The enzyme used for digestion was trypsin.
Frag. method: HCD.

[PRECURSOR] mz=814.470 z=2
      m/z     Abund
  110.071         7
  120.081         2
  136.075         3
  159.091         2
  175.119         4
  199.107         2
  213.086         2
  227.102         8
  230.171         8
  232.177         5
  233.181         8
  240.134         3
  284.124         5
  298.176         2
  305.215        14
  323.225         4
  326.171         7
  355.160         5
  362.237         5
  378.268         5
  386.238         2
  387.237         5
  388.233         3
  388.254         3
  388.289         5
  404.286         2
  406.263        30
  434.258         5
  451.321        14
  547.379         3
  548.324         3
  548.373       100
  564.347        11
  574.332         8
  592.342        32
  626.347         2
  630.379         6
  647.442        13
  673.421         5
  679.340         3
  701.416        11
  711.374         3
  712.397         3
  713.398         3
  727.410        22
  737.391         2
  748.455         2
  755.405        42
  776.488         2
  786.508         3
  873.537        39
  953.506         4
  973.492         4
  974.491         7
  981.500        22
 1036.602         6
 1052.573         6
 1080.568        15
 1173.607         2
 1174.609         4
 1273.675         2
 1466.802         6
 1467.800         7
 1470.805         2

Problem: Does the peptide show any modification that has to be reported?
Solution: Yes; a TMTpro tag on the N-terminus and a TMTpro tag on K8.

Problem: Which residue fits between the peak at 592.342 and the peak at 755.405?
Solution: Observed 163.063, residue mass 163.063, matched to tyrosine (Y).

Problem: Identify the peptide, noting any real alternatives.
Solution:
1) [TMTpro]-TWYPEVPK[TMTpro]: 0.99

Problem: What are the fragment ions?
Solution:
ion	m/z
y1+	451.321
y2+	548.373
y3+	647.442
y4+	776.488
y5+	873.537
y6+	1036.602
b1+	406.263
b2+	592.342
b3+	755.405
b5+	981.500
b6+	1080.568
b2-H2O+	574.332
b3-H2O+	737.391
a1+	378.268
a2+	564.347
a3+	727.410
a5+	953.506
a6+	1052.573
int. PE-CO	199.107
int. PE	227.102
int. PEV	326.171
imm(Y)	136.075
imm(W)	159.091
tag ion	305.215

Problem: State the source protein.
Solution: C4b-binding protein alpha chain (C4BPA, P04003), residues 530 to 537.

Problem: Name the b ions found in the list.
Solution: b1, b2, b3, b5 and b6.

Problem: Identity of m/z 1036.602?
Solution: Peak m/z 1036.602 -> y6+: the last 6 residues (YPEVPK), charge 1+.